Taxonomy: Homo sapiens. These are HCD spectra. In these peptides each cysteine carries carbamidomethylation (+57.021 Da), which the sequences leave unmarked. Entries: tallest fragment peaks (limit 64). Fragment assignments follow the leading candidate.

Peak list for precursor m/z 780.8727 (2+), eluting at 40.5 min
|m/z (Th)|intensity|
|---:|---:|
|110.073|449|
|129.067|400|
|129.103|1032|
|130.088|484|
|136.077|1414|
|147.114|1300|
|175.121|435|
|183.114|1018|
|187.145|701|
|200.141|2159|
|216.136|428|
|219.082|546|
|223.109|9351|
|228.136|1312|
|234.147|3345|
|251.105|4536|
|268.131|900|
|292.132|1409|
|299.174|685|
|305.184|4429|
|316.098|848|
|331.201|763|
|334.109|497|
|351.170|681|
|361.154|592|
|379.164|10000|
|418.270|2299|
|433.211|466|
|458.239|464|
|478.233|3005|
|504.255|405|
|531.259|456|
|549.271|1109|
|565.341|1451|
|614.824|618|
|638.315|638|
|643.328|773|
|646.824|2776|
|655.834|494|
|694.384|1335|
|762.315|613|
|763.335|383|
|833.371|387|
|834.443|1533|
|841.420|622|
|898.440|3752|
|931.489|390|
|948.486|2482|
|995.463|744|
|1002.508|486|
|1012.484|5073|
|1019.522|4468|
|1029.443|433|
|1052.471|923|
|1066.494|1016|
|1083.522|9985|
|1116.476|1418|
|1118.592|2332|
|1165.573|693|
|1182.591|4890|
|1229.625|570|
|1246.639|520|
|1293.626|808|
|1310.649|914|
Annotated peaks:
147.11 y1 +K
234.15 y2 +S
305.18 y3 +A
418.27 y4 +L
565.34 y5 +F
694.38 y6 +E
841.42 y7 +M[Oxidation]
898.44 y8 +G
1012.48 y9 +N
1083.52 y10 +A
1182.59 y11 +V
1310.65 y12 +Q
655.83 y12^2
251.11 b2 +SY
379.16 b3 +Q
478.23 b4 +V
549.27 b5 +A
129.10 y1-18
130.09 y1-17
216.14 y2-18
834.44 y8-64
948.49 y9-64
995.46 y9-17
1019.52 y10-64
1066.49 y10-17
1118.59 y11-64
1165.57 y11-17
1293.63 y12-17
646.82 y12-18^2
361.15 b3-18
531.26 b5-18
223.11 a2
351.17 a3
200.14 internal-QV-28
228.14 internal-QV
292.13 internal-YQ
299.17 internal-QVA
316.10 internal-GM[Oxidation]E-18
334.11 internal-GM[Oxidation]E
136.08 imm(Y)
Match: SYQVANGM[Oxidation]EFLASK
Est. probability: 99%
Elemental formula: C68H105N17O23S | Theoretical neutral mass: 1559.7290 Da | Precursor error: +1.2 ppm | Share of listed intensity explained: 87% | Cleavages seen: 12 of 13 | Source protein: Platelet-derived growth factor receptor beta (PDGFRB, P09619) | Protein's organism: Homo sapiens